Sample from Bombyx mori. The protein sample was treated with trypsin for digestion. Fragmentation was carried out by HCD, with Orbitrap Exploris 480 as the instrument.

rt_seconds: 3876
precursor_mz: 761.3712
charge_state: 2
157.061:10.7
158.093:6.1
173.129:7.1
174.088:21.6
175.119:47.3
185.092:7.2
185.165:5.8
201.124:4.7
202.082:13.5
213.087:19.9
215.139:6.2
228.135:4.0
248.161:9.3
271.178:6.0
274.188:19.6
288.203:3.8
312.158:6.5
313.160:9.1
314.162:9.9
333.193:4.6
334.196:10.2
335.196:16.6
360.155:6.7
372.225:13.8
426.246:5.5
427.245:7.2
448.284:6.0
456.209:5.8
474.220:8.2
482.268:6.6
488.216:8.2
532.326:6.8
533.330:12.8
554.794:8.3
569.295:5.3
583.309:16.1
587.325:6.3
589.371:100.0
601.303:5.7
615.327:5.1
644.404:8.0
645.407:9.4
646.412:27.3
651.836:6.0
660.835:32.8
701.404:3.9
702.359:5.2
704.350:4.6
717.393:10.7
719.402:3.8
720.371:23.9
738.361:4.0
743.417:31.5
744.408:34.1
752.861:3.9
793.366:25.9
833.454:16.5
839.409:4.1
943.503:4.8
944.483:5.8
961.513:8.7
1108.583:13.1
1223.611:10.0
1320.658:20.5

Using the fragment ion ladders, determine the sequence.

Precursor neutral mass is 1520.728 Da (m/z 761.3712, charge state 2+).

The y series goes from the C-terminus, and its starting value is water plus a proton (19.018):
y2 248.161: +229.143 = possibly K + T
y3 335.196: +87.035 = S
y4 482.268: +147.072 = F
y5 583.309: +101.041 = T
y6 720.371: +137.062 = H
y7 833.454: +113.083 = L/I
y8 961.513: +128.059 = Q
y9 1108.583: +147.070 = F
y10 1223.611: +115.028 = D
y11 1320.658: +97.047 = P
Last y -> MH+ (whole peptide): 201.08 = possibly N + S

These singly charged ions give only part of the sequence: (201.08 Da)PDFQLHTFS(229.143 Da). L stands for leucine or isoleucine, which have the same mass.

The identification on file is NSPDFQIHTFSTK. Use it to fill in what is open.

201.08 Da is NS, whose residues add up to 201.075.
229.143 Da is TK, whose residues add up to 229.143.
The peptide's calculated mass is 1520.726 Da.

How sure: 0.99
Annotation: 660.84 = y11^2, 720.37 = y6, 174.09 = a2, 1320.66 = y11, 335.20 = y3, 833.45 = y7, 583.31 = y5, 202.08 = b2, 1108.58 = y9, 1223.61 = y10, 248.16 = y2, 961.51 = y8, 554.79 = y9^2, 488.22 = int(PDFQ), 360.16 = int(PDF), 482.27 = y4, 651.84 = y11-H2O^2, 944.48 = y8-NH3, 601.30 = int(PDFQI), 702.36 = y6-H2O, 943.50 = y8-H2O, 704.35 = y12^2, 738.36 = int(PDFQIH), 752.86 = precursor-NH3^2